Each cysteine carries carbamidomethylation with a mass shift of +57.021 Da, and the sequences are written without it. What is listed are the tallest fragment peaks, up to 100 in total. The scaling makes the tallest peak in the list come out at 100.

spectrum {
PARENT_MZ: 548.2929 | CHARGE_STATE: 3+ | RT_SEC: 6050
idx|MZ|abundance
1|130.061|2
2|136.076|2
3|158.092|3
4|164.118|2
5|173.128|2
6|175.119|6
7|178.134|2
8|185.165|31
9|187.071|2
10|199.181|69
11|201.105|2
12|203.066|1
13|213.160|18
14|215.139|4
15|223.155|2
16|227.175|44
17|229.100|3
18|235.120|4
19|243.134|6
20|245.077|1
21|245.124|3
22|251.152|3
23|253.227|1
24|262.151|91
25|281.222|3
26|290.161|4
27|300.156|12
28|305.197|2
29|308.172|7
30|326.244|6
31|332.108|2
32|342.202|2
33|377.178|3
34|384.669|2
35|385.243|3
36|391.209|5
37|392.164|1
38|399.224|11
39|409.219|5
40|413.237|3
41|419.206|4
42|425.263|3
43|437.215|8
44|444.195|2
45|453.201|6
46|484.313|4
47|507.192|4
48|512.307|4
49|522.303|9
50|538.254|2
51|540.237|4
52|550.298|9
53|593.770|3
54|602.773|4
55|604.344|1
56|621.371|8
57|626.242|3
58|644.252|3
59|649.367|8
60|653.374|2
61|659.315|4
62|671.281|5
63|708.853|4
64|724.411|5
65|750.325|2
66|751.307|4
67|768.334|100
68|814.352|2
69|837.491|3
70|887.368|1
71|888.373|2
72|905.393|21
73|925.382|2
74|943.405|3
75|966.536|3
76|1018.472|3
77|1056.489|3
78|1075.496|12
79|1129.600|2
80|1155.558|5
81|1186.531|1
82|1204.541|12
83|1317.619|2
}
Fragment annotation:
175.119,y1 +R
262.151,y2 +S
377.178,y3 +D
540.237,y4 +Y
671.281,y5 +M
768.334,y6 +P
384.669,y6^2
905.393,y7 +H
453.201,y7^2
1018.472,y8 +L
1075.496,y9 +G
538.254,y9^2
1204.541,y10 +E
602.773,y10^2
1317.619,y11 +I
659.315,y11^2
708.853,y12^2 +V
227.175,b2 +IL
326.244,b3 +V
158.092,y1-NH3
245.124,y2-NH3
750.325,y6-H2O
751.307,y6-NH3
888.373,y7-NH3
444.195,y7-H2O^2
1186.531,y10-H2O
593.770,y10-H2O^2
199.181,a2
185.165,int. LV-CO
187.071,int. EG
201.105,int. PM-CO
203.066,int. DS
213.160,int. LV
215.139,int. IE-CO
223.155,int. LH-CO
229.100,int. PM
235.120,int. HP
243.134,int. IE
251.152,int. LH
300.156,int. IEG
308.172,int. GLH
342.202,int. VIE
392.164,int. PMY
399.224,int. VIEG
413.237,int. IEGL
437.215,int. EGLH
507.192,int. PMYD
136.076,Y immonium
Candidates, best first: {"ILVIEGLHPMYDSR": "secure"}
Calculated mass: 1641.8549 Da
Precursor mass error: +1.2 ppm
Share of listed intensity explained: 82%
Backbone bonds with an ion: 12 of 13
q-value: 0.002
Protein's organism: Glycine max
Measured neutral mass: 1641.857 Da

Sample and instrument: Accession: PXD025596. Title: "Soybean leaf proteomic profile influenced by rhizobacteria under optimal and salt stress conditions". The sample was taken from Glycine max. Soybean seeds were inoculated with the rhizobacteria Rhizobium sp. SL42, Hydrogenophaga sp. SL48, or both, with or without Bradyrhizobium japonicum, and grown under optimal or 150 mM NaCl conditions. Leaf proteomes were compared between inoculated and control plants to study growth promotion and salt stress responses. Recorded for this sample: material: leaf; setting: growth chamber, vermiculite; time: 28 days after planting. Protein cleavage by trypsin. Acquisition instrument: Q Exactive HF.